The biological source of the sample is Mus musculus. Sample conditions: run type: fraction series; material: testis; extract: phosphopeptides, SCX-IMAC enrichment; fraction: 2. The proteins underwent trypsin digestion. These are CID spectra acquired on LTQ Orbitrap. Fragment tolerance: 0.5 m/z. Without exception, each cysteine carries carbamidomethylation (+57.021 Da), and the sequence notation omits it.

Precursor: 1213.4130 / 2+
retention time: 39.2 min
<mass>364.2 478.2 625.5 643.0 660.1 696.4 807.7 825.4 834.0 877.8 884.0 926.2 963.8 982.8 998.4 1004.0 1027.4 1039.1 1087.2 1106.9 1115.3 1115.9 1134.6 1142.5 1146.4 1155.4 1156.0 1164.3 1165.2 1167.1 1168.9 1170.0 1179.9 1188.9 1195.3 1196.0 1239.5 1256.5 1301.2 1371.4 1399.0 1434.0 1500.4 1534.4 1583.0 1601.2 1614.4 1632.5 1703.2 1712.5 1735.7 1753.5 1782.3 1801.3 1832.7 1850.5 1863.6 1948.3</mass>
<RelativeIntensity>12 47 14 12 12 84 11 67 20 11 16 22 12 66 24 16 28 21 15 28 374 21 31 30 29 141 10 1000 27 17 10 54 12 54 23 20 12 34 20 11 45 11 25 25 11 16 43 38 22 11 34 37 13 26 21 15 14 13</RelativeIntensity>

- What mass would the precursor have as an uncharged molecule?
  The neutral mass is 2424.811 Da, from (m/z − 1.00728) × 2.

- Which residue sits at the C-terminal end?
  R (arginine).

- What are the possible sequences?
  YAEIS(ph)S(ph)DEDNDSDEAFESSR 98%

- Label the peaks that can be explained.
  478.2	y4
696.4	y6
825.4	y7
926.2	b7
982.8	y17-H3PO4^2+
1027.4	y9
1142.5	y10
1164.3	parent-H3PO4^2+
1256.5	y11
1301.2	b11-H3PO4
1500.4	y13
1632.5	b14-H3PO4
1801.3	b15
1850.5	b16-H3PO4